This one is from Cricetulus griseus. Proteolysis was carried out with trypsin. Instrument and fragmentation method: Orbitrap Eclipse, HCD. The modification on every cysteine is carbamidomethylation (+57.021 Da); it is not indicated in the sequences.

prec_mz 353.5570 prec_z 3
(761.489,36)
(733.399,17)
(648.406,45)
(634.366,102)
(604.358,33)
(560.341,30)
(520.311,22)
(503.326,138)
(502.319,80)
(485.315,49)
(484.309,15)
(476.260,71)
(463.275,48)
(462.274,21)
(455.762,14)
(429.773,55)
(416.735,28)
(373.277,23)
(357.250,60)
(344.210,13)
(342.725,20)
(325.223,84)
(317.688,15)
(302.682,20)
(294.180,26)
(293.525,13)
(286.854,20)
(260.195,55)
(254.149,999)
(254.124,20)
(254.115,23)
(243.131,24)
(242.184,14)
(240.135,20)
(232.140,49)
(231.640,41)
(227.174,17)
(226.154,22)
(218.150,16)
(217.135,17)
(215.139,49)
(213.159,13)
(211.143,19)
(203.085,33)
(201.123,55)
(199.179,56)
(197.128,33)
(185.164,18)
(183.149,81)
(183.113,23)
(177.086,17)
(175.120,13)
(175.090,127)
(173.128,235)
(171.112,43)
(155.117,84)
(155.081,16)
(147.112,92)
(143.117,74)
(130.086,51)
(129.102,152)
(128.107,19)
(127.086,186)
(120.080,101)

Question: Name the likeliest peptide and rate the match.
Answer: TVPIKYPLK, probability 99%

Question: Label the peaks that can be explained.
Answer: 173.128 -> a2; 129.102 -> y1-H2O; 147.112 -> y1; 357.250 -> y3; 429.773 -> y7^2+; 260.195 -> y2; 201.123 -> b2; 130.086 -> y1-NH3; 648.406 -> y5; 761.489 -> y6; 183.113 -> b2-H2O; 520.311 -> y4; 286.854 -> y7^3+; 242.184 -> y2-H2O